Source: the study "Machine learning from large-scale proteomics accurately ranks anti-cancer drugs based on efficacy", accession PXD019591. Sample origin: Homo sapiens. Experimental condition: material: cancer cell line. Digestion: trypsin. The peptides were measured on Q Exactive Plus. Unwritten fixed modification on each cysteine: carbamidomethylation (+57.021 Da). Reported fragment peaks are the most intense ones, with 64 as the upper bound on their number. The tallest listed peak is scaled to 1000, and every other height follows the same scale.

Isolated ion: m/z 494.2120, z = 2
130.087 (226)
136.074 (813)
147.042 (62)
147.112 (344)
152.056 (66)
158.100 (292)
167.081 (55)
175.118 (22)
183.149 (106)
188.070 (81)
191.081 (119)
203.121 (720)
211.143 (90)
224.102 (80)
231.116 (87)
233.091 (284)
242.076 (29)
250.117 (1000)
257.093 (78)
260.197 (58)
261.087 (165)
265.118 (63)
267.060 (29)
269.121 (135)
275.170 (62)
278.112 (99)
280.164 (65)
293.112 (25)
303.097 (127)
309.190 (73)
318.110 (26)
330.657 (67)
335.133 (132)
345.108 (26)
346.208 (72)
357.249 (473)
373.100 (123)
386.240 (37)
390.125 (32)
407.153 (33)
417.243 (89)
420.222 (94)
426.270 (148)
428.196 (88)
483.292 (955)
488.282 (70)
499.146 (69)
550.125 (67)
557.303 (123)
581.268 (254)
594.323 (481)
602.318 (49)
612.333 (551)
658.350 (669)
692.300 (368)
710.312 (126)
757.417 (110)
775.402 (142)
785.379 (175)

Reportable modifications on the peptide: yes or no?
Yes. To report: phosphorylation on S5.

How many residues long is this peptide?
Residues: 8.

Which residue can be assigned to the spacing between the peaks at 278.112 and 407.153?
The peaks are 129.041 apart, matching glutamate (E) with residue mass 129.043.

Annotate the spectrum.
y1 147.112; y2 260.197; y3 357.249; y5 581.268; y6 710.312; b2 278.112; b3 407.153; y1-NH3 130.087; y4-H3PO4 426.270; y5-H3PO4 483.292; y6-H3PO4 612.333; y6-H2O 692.300; y7-H3PO4 775.402; b2-NH3 261.087; b3-NH3 390.125; a2 250.117; internal PI-CO 183.149; internal PI 211.143; internal YE-CO 265.118; internal YE 293.112; imm. Y 136.074

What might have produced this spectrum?
NYEGS(+79.97)PIK (99%)

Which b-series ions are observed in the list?
b2 and b3.

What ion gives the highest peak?
m/z 250.117: a2, the first 2 residues (NY), charge 1+, minus CO.

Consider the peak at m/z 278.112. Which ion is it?
The signal at m/z 278.112 is annotated b2: the first 2 residues (NY), charge 1+.

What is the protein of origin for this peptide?
Nucleophosmin (NPM1, P06748), residues 66 to 73.